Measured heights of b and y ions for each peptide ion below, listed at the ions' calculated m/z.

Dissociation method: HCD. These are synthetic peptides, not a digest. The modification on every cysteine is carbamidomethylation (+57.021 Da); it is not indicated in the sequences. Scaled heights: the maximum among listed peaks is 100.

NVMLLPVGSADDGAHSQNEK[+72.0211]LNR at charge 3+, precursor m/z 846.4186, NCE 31
175.119  15 (y1)
214.119  51 (b2)
289.162  5 (y2)
345.159  54 (b3)
402.246  6 (y3)
458.243  31 (b4)
571.327  5 (b5)
599.302  1 (y9^2)
602.362  4 (y4)
634.821  2 (y10^2)
663.331  3 (y11^2)
668.380  1 (b6)
720.845  2 (y12^2)
731.405  2 (y5)
767.448  1 (b7)
778.358  1 (y13^2)
813.877  1 (y14^2)
845.448  5 (y6)
846.904  2 (b17^2)
857.393  2 (y15^2)
885.904  21 (y16^2)
935.438  4 (y17^2)
973.506  8 (y7)
983.964  100 (y18^2)
1040.506  14 (y19^2)
1060.538  20 (y8)
1097.048  4 (y20^2)
1162.569  7 (y21^2)
1197.597  9 (y9)
1268.634  1 (y10)
1325.656  12 (y11)
1440.683  6 (y12)
1555.710  1 (y13)
1626.747  1 (y14)
1713.779  2 (y15)
1770.800  1 (y16)
1869.869  1 (y17)

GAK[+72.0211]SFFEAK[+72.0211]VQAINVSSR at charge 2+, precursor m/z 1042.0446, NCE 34
129.066  4 (b2)
175.119  38 (y1)
262.151  8 (y2)
329.182  64 (b3)
349.183  41 (y3)
416.214  14 (b4)
448.251  18 (y4)
562.294  69 (y5)
675.378  33 (y6)
746.416  52 (y7)
874.474  84 (y8)
910.430  6 (b8)
973.543  100 (y9)
1173.659  79 (y10)
1209.615  5 (b10)
1244.696  92 (y11)
1373.738  84 (y12)
1520.807  79 (y13)
1521.795  49 (b13)
1667.875  27 (y14)
1754.907  36 (y15)

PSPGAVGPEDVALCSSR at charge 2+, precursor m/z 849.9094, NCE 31
175.119  30 (y1)
185.092  8 (b2)
282.145  1 (b3)
339.166  9 (b4)
349.183  11 (y3)
410.203  25 (b5)
509.214  6 (y4)
509.272  14 (b6)
566.293  5 (b7)
567.266  4 (y10^2)
595.777  2 (y11^2)
622.298  5 (y5)
645.311  3 (y12^2)
680.830  1 (y13^2)
693.335  25 (y6)
709.341  2 (y14^2)
757.867  96 (y15^2)
792.389  9 (b9)
792.403  9 (y7)
801.383  11 (y16^2)
907.416  6 (b10)
907.430  6 (y8)
1006.484  1 (b11)
1036.473  2 (y9)
1133.526  37 (y10)
1190.547  100 (y11)
1289.615  20 (y12)
1360.653  2 (y13)
1417.674  4 (y14)
1514.727  6 (y15)

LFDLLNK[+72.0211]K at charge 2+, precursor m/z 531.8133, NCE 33
147.113  11 (y1)
261.160  27 (b2)
347.229  52 (y2)
376.187  38 (b3)
461.272  45 (y3)
489.271  3 (b4)
574.356  38 (y4)
687.440  34 (y5)
802.467  100 (y6)
949.535  34 (y7)

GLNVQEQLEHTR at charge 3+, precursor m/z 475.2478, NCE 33
171.113  24 (b2)
175.119  100 (y1)
276.167  20 (y2)
285.156  17 (b3)
392.209  7 (y6^2)
413.226  43 (y3)
520.760  9 (y8^2)
542.268  31 (y4)
570.294  16 (y9^2)
627.315  6 (y10^2)
655.352  33 (y5)
783.411  33 (y6)
912.453  35 (y7)
1040.512  41 (y8)

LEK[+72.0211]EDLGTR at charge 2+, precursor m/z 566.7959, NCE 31
175.119  22 (y1)
223.640  1 (y4^2)
243.134  34 (b2)
276.167  4 (y2)
333.188  30 (y3)
443.250  20 (b3)
445.733  41 (y7^2)
446.272  40 (y4)
510.254  12 (y8^2)
561.299  51 (y5)
572.293  2 (b4)
687.320  1 (b5)
690.342  84 (y6)
890.458  100 (y7)
1019.500  29 (y8)

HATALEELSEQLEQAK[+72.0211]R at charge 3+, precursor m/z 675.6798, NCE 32
105.055  1 (b2^2)
175.119  86 (y1)
209.103  21 (b2)
247.640  1 (b5^2)
287.669  3 (y4^2)
310.151  7 (b3)
312.161  28 (b6^2)
375.235  34 (y2)
376.682  14 (b7^2)
381.188  12 (b4)
408.732  1 (y6^2)
433.224  19 (b8^2)
446.272  41 (y3)
472.762  5 (y7^2)
476.740  16 (b9^2)
494.272  34 (b5)
541.262  3 (b10^2)
574.331  59 (y4)
605.291  5 (b11^2)
623.315  42 (b6)
661.833  5 (b12^2)
703.373  100 (y5)
726.354  1 (b13^2)
752.357  93 (b7)
790.384  3 (b14^2)
816.457  69 (y6)
825.902  1 (b15^2)
865.441  39 (b8)
908.968  1 (y15^2)
925.960  2 (b16^2)
944.516  42 (y7)
952.473  15 (b9)
1073.559  11 (y8)
1081.516  12 (b10)
1160.591  33 (y9)
1209.575  24 (b11)
1273.675  2 (y10)
1322.659  1 (b12)
1451.701  1 (b13)
1531.760  1 (y12)
1650.797  1 (b15)

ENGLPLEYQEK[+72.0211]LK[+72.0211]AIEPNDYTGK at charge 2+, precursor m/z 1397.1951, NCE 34
147.113  6 (y1)
204.134  8 (y2)
301.114  30 (b3)
305.182  24 (y3)
468.245  22 (y4)
583.272  11 (y5)
794.368  100 (y7)
923.411  30 (y8)
1036.495  22 (y9)
1107.532  25 (y10)
1307.648  26 (y11)

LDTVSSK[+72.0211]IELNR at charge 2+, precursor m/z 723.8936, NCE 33
175.119  12 (y1)
229.118  23 (b2)
289.162  6 (y2)
330.166  24 (b3)
402.246  14 (y3)
422.748  1 (y6^2)
429.234  2 (b4)
516.266  1 (b5)
531.289  21 (y4)
644.373  21 (y5)
844.489  14 (y6)
931.521  31 (y7)
1018.553  100 (y8)
1117.621  16 (y9)
1218.669  8 (y10)
1333.696  6 (y11)

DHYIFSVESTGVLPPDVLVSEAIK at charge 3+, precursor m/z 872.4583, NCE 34
147.113  19 (y1)
253.093  24 (b2)
260.197  6 (y2)
416.156  24 (b3)
496.230  5 (b8^2)
529.241  20 (b4)
535.808  9 (y10^2)
539.746  4 (b9^2)
547.309  7 (y5)
584.335  56 (y11^2)
646.377  8 (y6)
676.309  16 (b5)
759.461  6 (y7)
763.341  14 (b6)
858.529  6 (y8)
862.409  13 (b7)
973.556  6 (y9)
991.452  14 (b8)
1070.609  17 (y10)
1078.484  4 (b9)
1167.662  100 (y11)
1236.553  16 (b11)
1280.746  5 (y12)
1335.622  12 (b12)

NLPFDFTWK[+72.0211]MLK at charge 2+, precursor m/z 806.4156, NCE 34
147.113  20 (y1)
228.134  24 (b2)
260.197  19 (y2)
325.187  16 (b3)
391.237  33 (y3)
591.353  51 (y4)
692.852  19 (y10^2)
777.433  42 (y5)
878.480  46 (y6)
1025.549  50 (y7)
1140.576  100 (y8)
1221.594  1 (b9)
1287.644  65 (y9)
1384.697  67 (y10)

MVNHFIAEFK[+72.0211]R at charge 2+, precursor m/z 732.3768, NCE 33
175.119  25 (y1)
231.116  12 (b2)
345.159  8 (b3)
375.235  4 (y2)
418.237  1 (y6^2)
482.218  19 (b4)
522.303  18 (y3)
560.301  19 (y8^2)
617.322  10 (y9^2)
629.286  19 (b5)
651.346  13 (y4)
666.857  4 (y10^2)
722.383  60 (y5)
742.370  7 (b6)
813.408  2 (b7)
835.467  94 (y6)
942.450  4 (b8)
982.536  100 (y7)
1089.519  4 (b9)
1119.595  24 (y8)
1233.637  19 (y9)
1332.706  1 (y10)